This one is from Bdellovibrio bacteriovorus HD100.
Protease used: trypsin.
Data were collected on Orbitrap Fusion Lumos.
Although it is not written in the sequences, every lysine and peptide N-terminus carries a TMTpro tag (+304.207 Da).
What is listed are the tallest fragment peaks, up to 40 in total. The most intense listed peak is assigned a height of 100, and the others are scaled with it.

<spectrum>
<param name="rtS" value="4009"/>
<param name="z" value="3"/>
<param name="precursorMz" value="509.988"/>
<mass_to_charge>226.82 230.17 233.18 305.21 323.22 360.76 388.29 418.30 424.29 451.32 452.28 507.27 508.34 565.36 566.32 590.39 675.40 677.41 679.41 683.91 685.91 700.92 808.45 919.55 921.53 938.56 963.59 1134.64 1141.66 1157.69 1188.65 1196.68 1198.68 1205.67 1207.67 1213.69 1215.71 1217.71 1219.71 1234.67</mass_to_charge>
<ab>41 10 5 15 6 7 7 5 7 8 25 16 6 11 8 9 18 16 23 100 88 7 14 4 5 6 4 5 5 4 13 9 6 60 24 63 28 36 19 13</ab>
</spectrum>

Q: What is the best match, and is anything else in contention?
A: FLNELKR
Conf.: probable
Alternatives: FINELKR - unlikely

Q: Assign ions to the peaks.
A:
whole tag: 305.21
y3^2+: 360.76
a1: 424.29
b1: 452.28
b2: 565.36
y2-NH3: 590.39
b3: 679.41
b4: 808.45
b5: 921.53
y5: 963.59

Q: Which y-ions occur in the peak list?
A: y3 and y5.